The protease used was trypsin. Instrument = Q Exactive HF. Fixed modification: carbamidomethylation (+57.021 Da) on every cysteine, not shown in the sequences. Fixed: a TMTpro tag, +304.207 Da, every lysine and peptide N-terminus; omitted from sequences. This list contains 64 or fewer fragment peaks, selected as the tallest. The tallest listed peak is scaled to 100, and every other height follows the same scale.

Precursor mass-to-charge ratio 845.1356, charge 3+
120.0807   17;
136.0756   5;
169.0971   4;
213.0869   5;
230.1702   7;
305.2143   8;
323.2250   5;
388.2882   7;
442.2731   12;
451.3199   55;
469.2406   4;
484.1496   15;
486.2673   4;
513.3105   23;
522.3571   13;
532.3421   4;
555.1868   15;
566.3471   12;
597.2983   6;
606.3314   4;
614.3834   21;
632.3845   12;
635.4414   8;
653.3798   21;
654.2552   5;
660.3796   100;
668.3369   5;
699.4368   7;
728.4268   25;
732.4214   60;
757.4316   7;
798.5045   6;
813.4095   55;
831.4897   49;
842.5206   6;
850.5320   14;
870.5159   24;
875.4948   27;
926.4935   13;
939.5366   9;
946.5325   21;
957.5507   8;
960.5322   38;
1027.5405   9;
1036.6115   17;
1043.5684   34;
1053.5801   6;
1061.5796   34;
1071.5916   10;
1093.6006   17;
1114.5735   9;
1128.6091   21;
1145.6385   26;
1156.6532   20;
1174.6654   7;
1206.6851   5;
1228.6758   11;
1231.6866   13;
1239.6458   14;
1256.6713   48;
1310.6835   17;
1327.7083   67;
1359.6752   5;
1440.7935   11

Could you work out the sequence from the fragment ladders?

A neutral mass of 2532.385 Da follows from the precursor at m/z 845.1356 with charge 3+.

y ladder, starting at 19.018 for water plus a proton, read from the C-terminus:
y1 451.3199: +432.3021 = K(+304.21)
y2 614.3834: +163.0635 = Y
y3 728.4268: +114.0434 = N
y4 875.4948: +147.0680 = F
y5 946.5325: +71.0377 = A
y6 1093.6006: +147.0681 = F
y7 1206.6851: +113.0845 = L/I
Remaining mass between the last y ion and MH+: 1326.71 = residues not identified by this step

b series from the N-terminal end, starting value H+ (1.007):
b1 442.2731: +441.2658 = H with the terminal +304.21
b2 513.3105: +71.0374 = A
b3 660.3796: +147.0691 = F
b4 757.4316: +97.0520 = P
b5 870.5159: +113.0843 = L/I
b6 957.5507: +87.0348 = S
b7 1071.5916: +114.0409 = N
b8 1128.6091: +57.0175 = G
b9 1256.6713: +128.0622 = Q
b10 1327.7083: +71.0370 = A
b11 1440.7935: +113.0852 = L/I

Match = HAFPLSNGQALFAFNYK, mass (calc.) = 2532.377 Da. The steps do not tell L from I, so the letters chosen there are not shown by the ladders.

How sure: 0.99
Ions assigned: 120.0807 immonium F; 136.0756 immonium Y; 305.2143 intact tag; 442.2731 b1; 451.3199 y1; 469.2406 internal PLSNG; 513.3105 b2; 597.2983 internal PLSNGQ; 614.3834 y2; 632.3845 a3; 660.3796 b3; 728.4268 y3; 757.4316 b4; 842.5206 a5; 870.5159 b5; 875.4948 y4; 939.5366 b6-H2O; 946.5325 y5; 957.5507 b6; 1053.5801 b7-H2O; 1071.5916 b7; 1093.6006 y6; 1128.6091 b8; 1206.6851 y7; 1228.6758 a9; 1239.6458 b9-NH3; 1256.6713 b9; 1310.6835 b10-NH3; 1327.7083 b10; 1440.7935 b11
Probable co-eluting peptide: NLEAVETLGSTSTICSDK, 3+, precursor 845.12. Ions: 532.3421 b2; 566.3471 y2; 653.3798 y3; 732.4214 b4; 813.4095 y4; 831.4897 b5; 926.4935 y5; 960.5322 b6; 1027.5405 y6; 1061.5796 b7; 1114.5735 y7; 1174.6654 b8; 1231.6866 b9; 1359.6752 y10